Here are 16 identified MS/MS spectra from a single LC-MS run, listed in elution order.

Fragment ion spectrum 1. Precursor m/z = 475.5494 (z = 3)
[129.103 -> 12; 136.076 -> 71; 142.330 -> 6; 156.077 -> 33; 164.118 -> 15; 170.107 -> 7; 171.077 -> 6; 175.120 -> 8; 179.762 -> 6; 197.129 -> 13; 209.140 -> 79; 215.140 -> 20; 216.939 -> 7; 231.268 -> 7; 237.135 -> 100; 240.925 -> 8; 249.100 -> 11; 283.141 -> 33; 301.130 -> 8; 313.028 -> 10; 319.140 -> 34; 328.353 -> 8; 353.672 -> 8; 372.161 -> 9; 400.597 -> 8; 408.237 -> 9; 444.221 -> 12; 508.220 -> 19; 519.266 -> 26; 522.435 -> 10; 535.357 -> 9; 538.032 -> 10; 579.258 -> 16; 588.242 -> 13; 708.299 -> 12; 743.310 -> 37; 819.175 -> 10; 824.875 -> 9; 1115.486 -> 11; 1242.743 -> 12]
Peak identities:
m/z 156.077: y1 +H
m/z 319.140: y2 +Y
m/z 743.310: y6
m/z 372.161: y6++
m/z 237.135: b2 +HV
m/z 519.266: b5 +PGQ
m/z 301.130: y2-H2O
m/z 209.140: a2
m/z 197.129: int VP
m/z 283.141: int PGQ
m/z 136.076: Y immonium
What it could be:
1) HVPGQYSAEHYH	90%
Chemical formula: C64H85N19O19 | Precursor mass error: -0.4 ppm | Matched intensity: 60% | Bonds covered: 5 of 11

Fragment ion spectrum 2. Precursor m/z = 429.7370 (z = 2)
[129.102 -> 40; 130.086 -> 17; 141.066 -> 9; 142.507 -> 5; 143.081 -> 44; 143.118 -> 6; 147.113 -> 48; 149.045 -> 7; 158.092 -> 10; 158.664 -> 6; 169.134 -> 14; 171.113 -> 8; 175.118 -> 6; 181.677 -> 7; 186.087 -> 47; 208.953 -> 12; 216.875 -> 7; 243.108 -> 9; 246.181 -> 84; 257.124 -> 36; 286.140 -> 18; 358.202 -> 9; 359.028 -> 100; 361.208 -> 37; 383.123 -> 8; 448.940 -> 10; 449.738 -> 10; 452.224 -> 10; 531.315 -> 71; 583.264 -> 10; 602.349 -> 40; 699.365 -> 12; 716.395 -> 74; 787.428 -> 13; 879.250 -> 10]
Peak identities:
m/z 147.113: y1 +K
m/z 246.181: y2 +V
m/z 361.208: y3 +D
m/z 531.315: y5 +GL
m/z 602.349: y6 +A
m/z 716.395: y7 +N
m/z 787.428: y8 +A
m/z 143.081: b2 +AA
m/z 257.124: b3 +N
m/z 129.102: y1-H2O
m/z 130.086: y1-NH3
m/z 699.365: y7-NH3
m/z 143.118: int GL-CO
m/z 158.092: int AN-CO
m/z 171.113: int GL
m/z 186.087: int AN
m/z 243.108: int NAG
m/z 286.140: int GLD
What it could be:
1) AANAGLDVK	99%
Chemical formula: C36H63N11O13 | Precursor mass error: -1.4 ppm | Matched intensity: 72% | Bonds covered: 7 of 8

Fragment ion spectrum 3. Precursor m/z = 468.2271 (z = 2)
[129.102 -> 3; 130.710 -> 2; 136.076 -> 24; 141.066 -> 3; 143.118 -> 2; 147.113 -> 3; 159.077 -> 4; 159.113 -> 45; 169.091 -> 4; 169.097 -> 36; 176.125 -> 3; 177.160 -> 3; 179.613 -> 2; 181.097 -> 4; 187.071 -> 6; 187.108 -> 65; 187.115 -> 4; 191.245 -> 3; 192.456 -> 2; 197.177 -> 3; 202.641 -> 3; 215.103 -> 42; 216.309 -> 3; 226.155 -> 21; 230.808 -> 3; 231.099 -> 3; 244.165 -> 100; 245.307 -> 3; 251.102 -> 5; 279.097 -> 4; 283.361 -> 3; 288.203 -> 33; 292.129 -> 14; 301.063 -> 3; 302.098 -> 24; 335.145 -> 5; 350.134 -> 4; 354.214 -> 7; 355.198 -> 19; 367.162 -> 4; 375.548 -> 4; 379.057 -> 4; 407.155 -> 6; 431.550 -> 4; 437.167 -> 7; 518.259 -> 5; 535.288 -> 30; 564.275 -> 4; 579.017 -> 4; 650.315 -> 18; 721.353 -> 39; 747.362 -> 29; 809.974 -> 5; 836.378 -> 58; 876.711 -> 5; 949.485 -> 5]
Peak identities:
m/z 147.113: y1 +K
m/z 244.165: y2 +P
m/z 535.288: y4 +YQ
m/z 650.315: y5 +D
m/z 721.353: y6 +A
m/z 836.378: y7 +D
m/z 215.103: b2 +VD
m/z 129.102: y1-H2O
m/z 226.155: y2-H2O
m/z 354.214: y3-H2O
m/z 355.198: y3-NH3
m/z 518.259: y4-NH3
m/z 187.108: a2
m/z 159.077: int DA-CO
m/z 187.071: int DA
m/z 251.102: int DY-CO
m/z 279.097: int DY
m/z 292.129: int YQ
m/z 302.098: int DAD
m/z 350.134: int ADY
m/z 407.155: int DYQ
m/z 136.076: Y immonium
What it could be:
1) VDADYQPK	99%
Chemical formula: C41H62N10O15 | Precursor mass error: +0.0 ppm | Matched intensity: 67% | Bonds covered: 6 of 7

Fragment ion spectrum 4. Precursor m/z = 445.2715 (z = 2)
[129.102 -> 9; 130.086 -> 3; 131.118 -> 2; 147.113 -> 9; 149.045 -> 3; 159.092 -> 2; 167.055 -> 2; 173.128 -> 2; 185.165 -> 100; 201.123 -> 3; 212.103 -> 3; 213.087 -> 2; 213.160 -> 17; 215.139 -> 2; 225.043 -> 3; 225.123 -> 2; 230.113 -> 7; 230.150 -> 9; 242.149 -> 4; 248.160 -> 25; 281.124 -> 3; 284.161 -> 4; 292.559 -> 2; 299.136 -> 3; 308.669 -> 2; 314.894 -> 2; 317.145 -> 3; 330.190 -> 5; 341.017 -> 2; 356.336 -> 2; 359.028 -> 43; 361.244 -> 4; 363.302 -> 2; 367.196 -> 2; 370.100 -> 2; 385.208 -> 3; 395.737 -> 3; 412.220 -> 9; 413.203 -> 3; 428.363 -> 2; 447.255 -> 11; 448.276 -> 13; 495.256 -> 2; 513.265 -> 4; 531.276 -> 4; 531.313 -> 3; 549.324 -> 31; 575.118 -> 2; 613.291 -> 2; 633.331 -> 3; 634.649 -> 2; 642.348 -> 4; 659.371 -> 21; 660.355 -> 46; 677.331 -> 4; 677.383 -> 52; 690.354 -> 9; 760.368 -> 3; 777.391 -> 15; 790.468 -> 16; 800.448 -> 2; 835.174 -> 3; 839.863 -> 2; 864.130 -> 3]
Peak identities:
m/z 147.113: y1 +K
m/z 248.160: y2 +T
m/z 361.244: y3 +L
m/z 448.276: y4 +S
m/z 549.324: y5 +T
m/z 677.383: y6 +Q
m/z 790.468: y7 +I
m/z 395.737: y7++
m/z 213.160: b2 +VI
m/z 129.102: y1-H2O
m/z 130.086: y1-NH3
m/z 230.150: y2-H2O
m/z 531.313: y5-H2O
m/z 659.371: y6-H2O
m/z 660.355: y6-NH3
m/z 330.190: y6-H2O++
m/z 185.165: a2
m/z 173.128: int SL-CO
m/z 201.123: int SL
m/z 212.103: int QT-H2O
m/z 215.139: int LT
m/z 230.113: int QT
m/z 242.149: int IQ
m/z 299.136: int QTS-H2O
m/z 317.145: int QTS
What it could be:
1) VIQTSLTK	99%
Chemical formula: C39H72N10O13 | Precursor mass error: +0.5 ppm | Matched intensity: 69% | Bonds covered: 7 of 7

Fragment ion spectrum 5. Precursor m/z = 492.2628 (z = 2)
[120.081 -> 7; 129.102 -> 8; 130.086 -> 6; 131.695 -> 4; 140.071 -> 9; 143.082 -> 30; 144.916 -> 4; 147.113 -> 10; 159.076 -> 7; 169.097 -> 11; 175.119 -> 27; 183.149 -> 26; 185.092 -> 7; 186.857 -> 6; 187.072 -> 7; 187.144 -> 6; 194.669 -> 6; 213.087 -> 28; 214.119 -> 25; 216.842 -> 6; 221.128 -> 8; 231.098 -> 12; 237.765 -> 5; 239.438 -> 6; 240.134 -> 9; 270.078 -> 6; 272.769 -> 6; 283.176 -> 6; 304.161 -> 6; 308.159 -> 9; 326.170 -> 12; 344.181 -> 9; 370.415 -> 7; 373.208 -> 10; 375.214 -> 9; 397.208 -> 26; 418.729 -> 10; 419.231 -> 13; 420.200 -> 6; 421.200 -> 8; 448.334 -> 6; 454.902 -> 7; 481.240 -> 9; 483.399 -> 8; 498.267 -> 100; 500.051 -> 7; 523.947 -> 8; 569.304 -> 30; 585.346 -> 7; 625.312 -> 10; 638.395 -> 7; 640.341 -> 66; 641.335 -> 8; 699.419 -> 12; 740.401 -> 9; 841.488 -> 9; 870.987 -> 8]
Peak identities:
m/z 175.119: y1 +R
m/z 304.161: y2 +E
m/z 498.267: y4 +PP
m/z 569.304: y5 +A
m/z 640.341: y6 +A
m/z 231.098: b2 +ET
m/z 344.181: b3 +I
m/z 481.240: y4-NH3
m/z 419.231: y8-NH3++
m/z 213.087: b2-H2O
m/z 326.170: b3-H2O
m/z 397.208: b4-H2O
m/z 143.082: int AA
m/z 169.097: int AP
m/z 240.134: int AAP
What it could be:
1) ETIAAPPER	99%
Chemical formula: C42H70N12O15 | Precursor mass error: +2.7 ppm | Matched intensity: 53% | Bonds covered: 6 of 8

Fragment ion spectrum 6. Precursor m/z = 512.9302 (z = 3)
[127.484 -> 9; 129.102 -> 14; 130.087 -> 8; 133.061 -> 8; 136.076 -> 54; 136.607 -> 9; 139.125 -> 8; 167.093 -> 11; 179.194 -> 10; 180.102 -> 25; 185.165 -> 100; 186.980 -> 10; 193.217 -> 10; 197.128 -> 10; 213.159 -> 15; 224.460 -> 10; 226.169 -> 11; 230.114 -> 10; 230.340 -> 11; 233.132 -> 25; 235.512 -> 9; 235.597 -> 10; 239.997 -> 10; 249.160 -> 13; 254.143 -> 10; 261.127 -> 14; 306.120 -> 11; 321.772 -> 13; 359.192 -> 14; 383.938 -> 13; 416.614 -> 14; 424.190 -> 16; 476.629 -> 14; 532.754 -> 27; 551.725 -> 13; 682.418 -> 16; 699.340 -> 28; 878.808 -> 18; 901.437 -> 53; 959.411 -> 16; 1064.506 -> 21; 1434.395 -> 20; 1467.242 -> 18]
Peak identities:
m/z 699.340: y6
m/z 901.437: y8 +TT
m/z 1064.506: y9 +Y
m/z 532.754: y9++
m/z 213.159: b2 +VL
m/z 129.102: y1-H2O
m/z 130.087: y1-NH3
m/z 359.192: y3-NH3
m/z 180.102: y3-NH3++
m/z 185.165: a2
m/z 230.114: int QT
m/z 233.132: int LM[Oxidation]-CO
m/z 261.127: int LM[Oxidation]
m/z 424.190: int M[Oxidation]LY
m/z 136.076: Y immonium
What it could be:
1) VLM[Oxidation]LYTTGHEQTK	90%
Chemical formula: C67H109N17O22S | Precursor mass error: +2.2 ppm | Matched intensity: 56% | Bonds covered: 4 of 12

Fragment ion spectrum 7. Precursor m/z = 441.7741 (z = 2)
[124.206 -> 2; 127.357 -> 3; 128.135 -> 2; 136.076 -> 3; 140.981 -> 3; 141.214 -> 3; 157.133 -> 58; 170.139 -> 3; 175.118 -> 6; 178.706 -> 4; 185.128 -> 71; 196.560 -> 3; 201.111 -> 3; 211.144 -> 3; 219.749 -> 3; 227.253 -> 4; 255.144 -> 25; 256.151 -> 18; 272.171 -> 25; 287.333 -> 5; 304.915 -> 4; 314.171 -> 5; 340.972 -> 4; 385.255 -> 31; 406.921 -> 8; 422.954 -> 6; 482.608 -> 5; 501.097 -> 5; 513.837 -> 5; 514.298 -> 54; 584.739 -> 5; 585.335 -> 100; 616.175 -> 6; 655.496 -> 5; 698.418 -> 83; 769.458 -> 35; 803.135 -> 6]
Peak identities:
m/z 175.118: y1 +R
m/z 272.171: y2 +P
m/z 385.255: y3 +I
m/z 514.298: y4 +E
m/z 585.335: y5 +A
m/z 698.418: y6 +L
m/z 769.458: y7 +A
m/z 185.128: b2 +LA
m/z 255.144: y2-NH3
m/z 157.133: a2
m/z 211.144: int IP
m/z 314.171: int LAE
What it could be:
1) LALAEIPR	99%
Chemical formula: C40H71N11O11 | Precursor mass error: +0.2 ppm | Matched intensity: 81% | Bonds covered: 7 of 7

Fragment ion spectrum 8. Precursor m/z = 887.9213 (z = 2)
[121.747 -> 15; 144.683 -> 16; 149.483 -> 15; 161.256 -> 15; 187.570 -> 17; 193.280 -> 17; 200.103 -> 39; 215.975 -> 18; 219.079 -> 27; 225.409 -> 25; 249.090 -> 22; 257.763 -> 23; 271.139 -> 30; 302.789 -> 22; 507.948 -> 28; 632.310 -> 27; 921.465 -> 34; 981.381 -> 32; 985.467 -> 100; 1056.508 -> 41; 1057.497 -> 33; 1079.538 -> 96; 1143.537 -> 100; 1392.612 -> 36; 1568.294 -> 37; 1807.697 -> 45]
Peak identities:
m/z 985.467: y9
m/z 1056.508: y10 +A
m/z 1143.537: y11 +S
m/z 200.103: b2 +AQ
m/z 271.139: b3 +A
m/z 632.310: b6 +M[Oxidation]TL
m/z 921.465: y9-CH4SO
m/z 1079.538: y11-CH4SO
What it could be:
1) AQAM[Oxidation]TLSAGGLM[Oxidation]VDYSK	90%
Chemical formula: C74H123N19O27S2 | Precursor mass error: +0.2 ppm | Matched intensity: 51% | Bonds covered: 5 of 16

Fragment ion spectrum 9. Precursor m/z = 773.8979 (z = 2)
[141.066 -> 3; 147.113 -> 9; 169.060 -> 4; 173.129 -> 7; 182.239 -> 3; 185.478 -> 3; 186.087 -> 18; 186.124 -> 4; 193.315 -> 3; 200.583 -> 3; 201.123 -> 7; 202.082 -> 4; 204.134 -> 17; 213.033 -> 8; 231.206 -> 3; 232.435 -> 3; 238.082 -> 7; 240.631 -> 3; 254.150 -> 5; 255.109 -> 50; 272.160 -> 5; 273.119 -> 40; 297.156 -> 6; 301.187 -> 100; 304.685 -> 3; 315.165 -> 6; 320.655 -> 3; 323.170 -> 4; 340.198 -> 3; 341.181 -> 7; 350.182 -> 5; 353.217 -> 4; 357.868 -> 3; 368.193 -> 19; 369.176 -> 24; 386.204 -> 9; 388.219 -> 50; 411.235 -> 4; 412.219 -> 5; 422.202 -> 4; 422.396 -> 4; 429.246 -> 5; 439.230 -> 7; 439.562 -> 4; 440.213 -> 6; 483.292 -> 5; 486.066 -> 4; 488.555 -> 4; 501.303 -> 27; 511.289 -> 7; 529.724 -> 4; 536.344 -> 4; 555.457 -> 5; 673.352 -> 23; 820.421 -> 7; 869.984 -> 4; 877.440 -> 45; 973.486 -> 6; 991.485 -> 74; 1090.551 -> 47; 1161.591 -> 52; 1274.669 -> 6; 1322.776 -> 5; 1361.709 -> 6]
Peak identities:
m/z 147.113: y1 +K
m/z 204.134: y2 +G
m/z 301.187: y3 +P
m/z 388.219: y4 +S
m/z 501.303: y5 +L
m/z 673.352: y7 +GD
m/z 820.421: y8 +F
m/z 877.440: y9 +G
m/z 991.485: y10 +N
m/z 1090.551: y11 +V
m/z 1161.591: y12 +A
m/z 1274.669: y13 +L
m/z 1361.709: y14 +S
m/z 186.087: b2 +AN
m/z 273.119: b3 +S
m/z 386.204: b4 +L
m/z 186.124: y2-H2O
m/z 483.292: y5-H2O
m/z 169.060: b2-NH3
m/z 255.109: b3-H2O
m/z 368.193: b4-H2O
m/z 369.176: b4-NH3
m/z 440.213: b5-NH3
m/z 173.129: int SL-CO
m/z 201.123: int SL
m/z 202.082: int NS
m/z 254.150: int SLA-H2O
m/z 272.160: int SLA
m/z 297.156: int NSL-H2O
m/z 315.165: int NSL
What it could be:
1) ANSLAVNGFGDLSPGK	99%
Chemical formula: C67H107N19O23 | Precursor mass error: +1.6 ppm | Matched intensity: 82% | Bonds covered: 13 of 15

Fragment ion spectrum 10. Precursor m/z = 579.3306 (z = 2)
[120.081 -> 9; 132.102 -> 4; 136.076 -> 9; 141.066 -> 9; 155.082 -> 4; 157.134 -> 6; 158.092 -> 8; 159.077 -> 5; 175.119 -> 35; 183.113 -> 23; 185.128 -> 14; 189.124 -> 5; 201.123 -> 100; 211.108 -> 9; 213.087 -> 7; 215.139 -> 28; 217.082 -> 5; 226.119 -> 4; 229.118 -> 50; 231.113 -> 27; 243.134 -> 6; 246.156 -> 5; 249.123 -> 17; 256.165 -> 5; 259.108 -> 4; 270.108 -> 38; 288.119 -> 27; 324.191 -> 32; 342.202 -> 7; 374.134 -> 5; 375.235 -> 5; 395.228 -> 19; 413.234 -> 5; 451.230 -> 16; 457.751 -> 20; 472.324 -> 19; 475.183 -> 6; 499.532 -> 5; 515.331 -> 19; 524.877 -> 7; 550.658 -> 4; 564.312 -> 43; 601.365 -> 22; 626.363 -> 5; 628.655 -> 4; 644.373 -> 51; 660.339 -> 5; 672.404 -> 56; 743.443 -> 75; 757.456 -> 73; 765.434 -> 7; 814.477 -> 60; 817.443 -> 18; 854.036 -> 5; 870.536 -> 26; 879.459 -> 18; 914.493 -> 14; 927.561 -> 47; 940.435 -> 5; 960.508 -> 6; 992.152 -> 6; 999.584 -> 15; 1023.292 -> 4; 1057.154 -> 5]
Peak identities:
m/z 175.119: y1 +R
m/z 515.331: y4 +NLL
m/z 644.373: y5 +E
m/z 757.456: y6 +I
m/z 870.536: y7 +I
m/z 999.584: y8 +E
m/z 159.077: b2 +AS
m/z 288.119: b3 +E
m/z 158.092: y1-NH3
m/z 626.363: y5-H2O
m/z 141.066: b2-H2O
m/z 270.108: b3-H2O
What it could be:
1) ASEIIENLLR	99%
Chemical formula: C50H88N14O17 | Precursor mass error: +1.3 ppm | Matched intensity: 26% | Bonds covered: 6 of 9
Probably co-isolated: EVLAAAELLAR (2+, m/z 578.34): b2 229.118, y2 246.156, b3 342.202, y4 472.324, y5 601.365, y6 672.404, y7 743.443, y8 814.477, y9 927.561

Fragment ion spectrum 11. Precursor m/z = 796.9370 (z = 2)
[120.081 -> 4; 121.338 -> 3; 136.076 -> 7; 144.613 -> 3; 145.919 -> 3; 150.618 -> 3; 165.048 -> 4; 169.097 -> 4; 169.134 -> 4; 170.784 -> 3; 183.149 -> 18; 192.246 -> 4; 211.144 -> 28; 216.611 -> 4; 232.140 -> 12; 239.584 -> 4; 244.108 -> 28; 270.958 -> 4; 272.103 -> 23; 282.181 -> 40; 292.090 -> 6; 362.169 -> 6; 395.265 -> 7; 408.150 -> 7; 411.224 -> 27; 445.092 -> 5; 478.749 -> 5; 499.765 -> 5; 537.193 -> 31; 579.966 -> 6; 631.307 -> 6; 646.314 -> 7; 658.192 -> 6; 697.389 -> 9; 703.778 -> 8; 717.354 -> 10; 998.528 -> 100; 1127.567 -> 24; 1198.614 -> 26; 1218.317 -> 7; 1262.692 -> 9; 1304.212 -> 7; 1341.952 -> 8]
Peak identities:
m/z 232.140: y2 +GR
m/z 646.314: y6
m/z 717.354: y7 +A
m/z 998.528: y10 +PAI
m/z 499.765: y10++
m/z 1127.567: y11 +E
m/z 1198.614: y12 +A
m/z 282.181: b3 +IAP
m/z 395.265: b4 +L
m/z 169.097: int AP
m/z 183.149: int PL-CO
m/z 211.144: int PL
m/z 411.224: int PLAE
What it could be:
1) IAPLAEPAIAAVEDGR	85%
Chemical formula: C70H117N19O23 | Precursor mass error: +1.6 ppm | Matched intensity: 58% | Bonds covered: 7 of 15

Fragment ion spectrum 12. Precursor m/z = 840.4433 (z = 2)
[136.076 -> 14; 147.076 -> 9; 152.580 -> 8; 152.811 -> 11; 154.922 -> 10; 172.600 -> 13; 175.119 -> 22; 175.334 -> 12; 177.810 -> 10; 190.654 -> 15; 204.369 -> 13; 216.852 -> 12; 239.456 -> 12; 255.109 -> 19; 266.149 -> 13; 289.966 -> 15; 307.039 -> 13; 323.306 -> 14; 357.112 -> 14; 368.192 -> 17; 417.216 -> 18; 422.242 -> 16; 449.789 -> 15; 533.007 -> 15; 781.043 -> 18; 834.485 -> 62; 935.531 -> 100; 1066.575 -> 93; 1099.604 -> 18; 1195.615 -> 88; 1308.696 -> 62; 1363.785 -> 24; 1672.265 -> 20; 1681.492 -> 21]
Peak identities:
m/z 175.119: y1 +R
m/z 834.485: y7
m/z 935.531: y8 +T
m/z 1066.575: y9 +M
m/z 1195.615: y10 +E
m/z 1308.696: y11 +L
m/z 136.076: Y immonium
What it could be:
1) VNGTLEMTGYNVLLR	90%
Chemical formula: C73H122N20O23S | Precursor mass error: +0.5 ppm | Matched intensity: 53% | Bonds covered: 6 of 14

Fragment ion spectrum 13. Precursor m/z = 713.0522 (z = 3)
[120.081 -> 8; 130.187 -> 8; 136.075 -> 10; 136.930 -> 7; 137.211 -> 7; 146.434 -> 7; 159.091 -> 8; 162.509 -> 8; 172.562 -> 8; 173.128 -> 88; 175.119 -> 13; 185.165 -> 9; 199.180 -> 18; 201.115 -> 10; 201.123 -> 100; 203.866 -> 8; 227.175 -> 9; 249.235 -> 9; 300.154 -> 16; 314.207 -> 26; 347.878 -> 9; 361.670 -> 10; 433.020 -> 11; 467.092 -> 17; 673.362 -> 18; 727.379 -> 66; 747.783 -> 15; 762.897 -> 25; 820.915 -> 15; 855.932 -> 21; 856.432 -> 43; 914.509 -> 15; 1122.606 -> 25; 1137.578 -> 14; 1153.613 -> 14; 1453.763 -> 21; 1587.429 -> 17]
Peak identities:
m/z 175.119: y1 +R
m/z 673.362: y6
m/z 914.509: y8 +QL
m/z 1122.606: y10 +AH
m/z 1453.763: y13 +PAY
m/z 727.379: y13++
m/z 762.897: y14++ +A
m/z 855.932: y16++ +AD
m/z 201.123: b2 +TV
m/z 314.207: b3 +L
m/z 173.128: a2
m/z 199.180: int LL-CO
m/z 227.175: int LL
m/z 300.154: int LAD
m/z 136.075: Y immonium
What it could be:
1) TVLLADAPAYAHQLAENIAR	90%
Chemical formula: C95H153N27O29 | Precursor mass error: +0.9 ppm | Matched intensity: 65% | Bonds covered: 9 of 19

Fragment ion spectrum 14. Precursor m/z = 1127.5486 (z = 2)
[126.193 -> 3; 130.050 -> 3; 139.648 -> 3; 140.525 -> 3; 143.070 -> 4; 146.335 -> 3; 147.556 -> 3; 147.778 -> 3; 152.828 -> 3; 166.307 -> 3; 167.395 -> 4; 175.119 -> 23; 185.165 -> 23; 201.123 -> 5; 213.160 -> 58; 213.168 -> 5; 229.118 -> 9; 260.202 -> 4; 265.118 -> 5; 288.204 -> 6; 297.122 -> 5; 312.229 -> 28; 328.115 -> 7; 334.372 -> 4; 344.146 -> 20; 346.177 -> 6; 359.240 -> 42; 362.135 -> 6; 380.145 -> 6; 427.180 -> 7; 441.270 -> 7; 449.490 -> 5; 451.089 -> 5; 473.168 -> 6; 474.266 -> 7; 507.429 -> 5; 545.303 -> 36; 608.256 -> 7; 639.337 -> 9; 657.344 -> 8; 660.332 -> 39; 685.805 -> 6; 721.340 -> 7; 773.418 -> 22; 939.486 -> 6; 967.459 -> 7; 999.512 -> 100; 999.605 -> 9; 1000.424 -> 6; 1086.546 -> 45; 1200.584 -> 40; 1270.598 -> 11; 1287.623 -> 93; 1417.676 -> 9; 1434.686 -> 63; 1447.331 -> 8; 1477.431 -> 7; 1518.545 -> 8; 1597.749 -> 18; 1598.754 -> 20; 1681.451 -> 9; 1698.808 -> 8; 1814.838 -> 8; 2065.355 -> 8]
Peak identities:
m/z 175.119: y1 +R
m/z 288.204: y2 +L
m/z 359.240: y3 +A
m/z 474.266: y4 +D
m/z 545.303: y5 +A
m/z 660.332: y6 +D
m/z 773.418: y7 +I
m/z 999.512: y9 +PE
m/z 1086.546: y10 +S
m/z 1200.584: y11 +N
m/z 1287.623: y12 +S
m/z 1434.686: y13 +F
m/z 1597.749: y14 +Y
m/z 1698.808: y15 +T
m/z 213.160: b2 +VL
m/z 312.229: b3 +V
m/z 441.270: b4 +E
m/z 657.344: b6 +DT
m/z 1270.598: y12-NH3
m/z 1417.676: y13-NH3
m/z 639.337: b6-H2O
m/z 185.165: a2
m/z 201.123: int VE-CO
m/z 229.118: int VE
m/z 265.118: int TY
m/z 344.146: int VED
m/z 362.135: int DTY-H2O
m/z 380.145: int DTY
m/z 1598.754: y14 13C
What it could be:
1) VLVEDTYFSNSPEIDADALR	99%
Chemical formula: C99H152N24O36 | Precursor mass error: +1.1 ppm | Matched intensity: 80% | Bonds covered: 17 of 19

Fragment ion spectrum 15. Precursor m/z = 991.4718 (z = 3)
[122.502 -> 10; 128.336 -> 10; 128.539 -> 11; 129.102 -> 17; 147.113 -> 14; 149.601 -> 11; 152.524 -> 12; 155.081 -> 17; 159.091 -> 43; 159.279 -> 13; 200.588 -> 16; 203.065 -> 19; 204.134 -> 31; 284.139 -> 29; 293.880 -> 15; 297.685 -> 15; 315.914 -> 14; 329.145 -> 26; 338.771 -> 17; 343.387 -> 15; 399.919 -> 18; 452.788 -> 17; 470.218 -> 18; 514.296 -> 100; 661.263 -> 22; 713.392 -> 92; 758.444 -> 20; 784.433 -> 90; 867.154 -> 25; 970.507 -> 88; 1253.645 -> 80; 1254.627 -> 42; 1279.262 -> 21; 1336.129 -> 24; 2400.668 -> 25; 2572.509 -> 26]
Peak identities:
m/z 147.113: y1 +K
m/z 204.134: y2 +G
m/z 514.296: y6
m/z 713.392: y8 +AQ
m/z 784.433: y9 +A
m/z 970.507: y10 +W
m/z 1253.645: y12 +PW
m/z 203.065: b2 +DS
m/z 129.102: y1-H2O
m/z 155.081: int GP
m/z 284.139: int PW
m/z 470.218: int PWW
m/z 159.091: W immonium
What it could be:
1) DSSGTTFIMTNHLGAADPWWAAQGPGVGK	90%
Chemical formula: C132H194N36O41S | Precursor mass error: +0.4 ppm | Matched intensity: 60% | Bonds covered: 8 of 28

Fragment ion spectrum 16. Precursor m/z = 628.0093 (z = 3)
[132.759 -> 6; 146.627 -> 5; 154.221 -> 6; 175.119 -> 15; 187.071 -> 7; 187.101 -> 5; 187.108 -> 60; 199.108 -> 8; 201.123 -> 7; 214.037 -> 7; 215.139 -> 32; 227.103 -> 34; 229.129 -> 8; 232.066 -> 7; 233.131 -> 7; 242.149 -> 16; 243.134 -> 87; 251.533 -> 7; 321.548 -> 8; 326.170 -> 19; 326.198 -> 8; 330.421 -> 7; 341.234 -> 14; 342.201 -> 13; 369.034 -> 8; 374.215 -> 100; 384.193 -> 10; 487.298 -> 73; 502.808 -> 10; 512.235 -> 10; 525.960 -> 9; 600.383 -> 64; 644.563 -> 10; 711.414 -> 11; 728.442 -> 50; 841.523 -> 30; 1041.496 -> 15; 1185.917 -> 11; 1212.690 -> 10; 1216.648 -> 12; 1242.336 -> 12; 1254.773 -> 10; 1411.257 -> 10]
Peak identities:
m/z 175.119: y1 +R
m/z 374.215: y4 +GAA
m/z 487.298: y5 +L
m/z 600.383: y6 +I
m/z 728.442: y7 +Q
m/z 841.523: y8 +I
m/z 243.134: b2 +LE
m/z 342.201: b3 +V
m/z 1041.496: b10
m/z 229.129: y2-NH3
m/z 711.414: y7-NH3
m/z 215.139: a2
m/z 187.071: int GE
m/z 199.108: int PE-CO
m/z 227.103: int PE
m/z 242.149: int IQ
m/z 326.170: int EVP
m/z 512.235: int PEVGE
What it could be:
1) LEVPEVGEGMIQILGAAR	90%
Chemical formula: C82H140N22O26S | Precursor mass error: +1.6 ppm | Matched intensity: 69% | Bonds covered: 8 of 17

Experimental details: In terms of species, the sample is from Candidatus Thiodictyon syntrophicum str. Cad16. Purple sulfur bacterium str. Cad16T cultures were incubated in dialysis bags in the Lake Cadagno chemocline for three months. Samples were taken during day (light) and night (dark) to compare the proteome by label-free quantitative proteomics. Digest: trypsin. Run on Q Exactive, fragmented with HCD.